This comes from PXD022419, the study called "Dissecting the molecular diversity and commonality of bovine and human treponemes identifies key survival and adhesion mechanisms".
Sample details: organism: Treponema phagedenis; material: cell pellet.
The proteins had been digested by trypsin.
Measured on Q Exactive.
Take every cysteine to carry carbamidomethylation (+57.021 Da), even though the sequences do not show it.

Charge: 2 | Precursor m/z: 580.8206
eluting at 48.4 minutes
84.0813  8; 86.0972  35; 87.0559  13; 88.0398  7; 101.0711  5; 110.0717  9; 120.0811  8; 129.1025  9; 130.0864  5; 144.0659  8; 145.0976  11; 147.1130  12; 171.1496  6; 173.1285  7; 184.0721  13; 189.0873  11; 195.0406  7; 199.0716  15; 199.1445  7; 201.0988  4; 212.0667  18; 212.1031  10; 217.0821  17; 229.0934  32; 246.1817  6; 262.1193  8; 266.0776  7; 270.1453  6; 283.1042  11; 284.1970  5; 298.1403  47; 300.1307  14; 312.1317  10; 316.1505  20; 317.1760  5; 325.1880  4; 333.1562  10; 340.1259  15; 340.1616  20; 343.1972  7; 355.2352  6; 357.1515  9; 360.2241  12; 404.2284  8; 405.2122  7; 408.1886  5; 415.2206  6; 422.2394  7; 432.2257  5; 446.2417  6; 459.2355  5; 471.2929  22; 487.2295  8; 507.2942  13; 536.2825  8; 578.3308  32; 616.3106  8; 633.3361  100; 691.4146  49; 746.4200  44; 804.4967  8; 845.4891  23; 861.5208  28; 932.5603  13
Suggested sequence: DTVVLPNQFK
How sure: 99%
Chemical formula: C53H85N13O16; Matched intensity: 53%; Bond coverage: 7 of 9; Measured neutral mass: 1159.627 Da; Stretches of unproven order: D1-T2, Q8-F9
Assignments: 633.34 = y5, 298.14 = b3-H2O, 746.42 = y6, 86.10 = L/I immonium, 845.49 = y7, 316.15 = b3, 340.16 = internal PNQ, 217.08 = b2, 199.07 = b2-H2O, 87.06 = N immonium, 147.11 = y1, 189.09 = a2, 212.10 = internal PN, 129.10 = y1-H2O, 536.28 = y4, 120.08 = F immonium, 404.23 = y3-H2O, 487.23 = internal PNQF, 616.31 = y5-NH3, 84.08 = K-NH3 immonium, 405.21 = y3-NH3, 422.24 = y3, 199.14 = internal VV, 88.04 = a1, 171.15 = internal VV-CO, 415.22 = b4, 130.09 = y1-NH3, 101.07 = Q immonium, 325.19 = internal LPN